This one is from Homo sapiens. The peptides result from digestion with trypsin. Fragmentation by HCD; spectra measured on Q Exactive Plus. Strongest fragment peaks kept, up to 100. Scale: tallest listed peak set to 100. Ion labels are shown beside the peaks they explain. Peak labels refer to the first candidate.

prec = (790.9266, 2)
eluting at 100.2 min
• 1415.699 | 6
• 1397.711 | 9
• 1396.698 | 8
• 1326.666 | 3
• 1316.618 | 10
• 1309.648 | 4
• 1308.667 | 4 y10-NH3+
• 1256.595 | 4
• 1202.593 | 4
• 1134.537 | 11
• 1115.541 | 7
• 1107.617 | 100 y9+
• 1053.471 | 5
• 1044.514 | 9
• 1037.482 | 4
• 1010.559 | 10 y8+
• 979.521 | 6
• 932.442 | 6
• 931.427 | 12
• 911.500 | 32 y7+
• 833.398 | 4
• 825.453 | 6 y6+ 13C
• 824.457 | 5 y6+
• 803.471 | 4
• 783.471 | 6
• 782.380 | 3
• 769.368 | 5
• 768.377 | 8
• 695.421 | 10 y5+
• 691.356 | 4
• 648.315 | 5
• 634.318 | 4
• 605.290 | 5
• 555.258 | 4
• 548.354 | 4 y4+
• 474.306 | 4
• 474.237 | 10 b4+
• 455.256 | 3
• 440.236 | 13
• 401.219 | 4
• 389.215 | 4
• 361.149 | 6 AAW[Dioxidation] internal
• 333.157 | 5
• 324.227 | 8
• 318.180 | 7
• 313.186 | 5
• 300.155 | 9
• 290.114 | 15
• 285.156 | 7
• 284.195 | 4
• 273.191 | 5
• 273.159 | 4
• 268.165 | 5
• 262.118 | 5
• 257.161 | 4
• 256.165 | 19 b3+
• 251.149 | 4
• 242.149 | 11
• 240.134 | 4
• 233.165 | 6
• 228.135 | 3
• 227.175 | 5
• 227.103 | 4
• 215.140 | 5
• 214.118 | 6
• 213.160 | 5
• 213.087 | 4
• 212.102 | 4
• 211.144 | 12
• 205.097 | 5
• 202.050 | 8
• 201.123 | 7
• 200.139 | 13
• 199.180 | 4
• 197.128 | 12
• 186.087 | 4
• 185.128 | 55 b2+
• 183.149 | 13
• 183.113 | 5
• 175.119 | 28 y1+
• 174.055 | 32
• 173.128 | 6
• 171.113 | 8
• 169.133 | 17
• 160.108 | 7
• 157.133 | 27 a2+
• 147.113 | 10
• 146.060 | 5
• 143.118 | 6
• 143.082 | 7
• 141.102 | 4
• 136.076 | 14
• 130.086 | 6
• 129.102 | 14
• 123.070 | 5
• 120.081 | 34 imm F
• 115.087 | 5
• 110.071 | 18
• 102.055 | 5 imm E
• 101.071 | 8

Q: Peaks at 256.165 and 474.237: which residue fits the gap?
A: It works out to 218.072, which fits tryptophan (W) with dioxidation (residue mass 218.069).

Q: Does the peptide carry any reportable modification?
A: Yes, the following: dioxidation on W4.

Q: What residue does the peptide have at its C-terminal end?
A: R (arginine).

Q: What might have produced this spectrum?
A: IAAW[Dioxidation]PVSEFFLIR
Match probability: 90%

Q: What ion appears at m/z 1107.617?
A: At m/z 1107.617 the ion is y9+, which denotes the last 9 residues (PVSEFFLIR), charge 1+.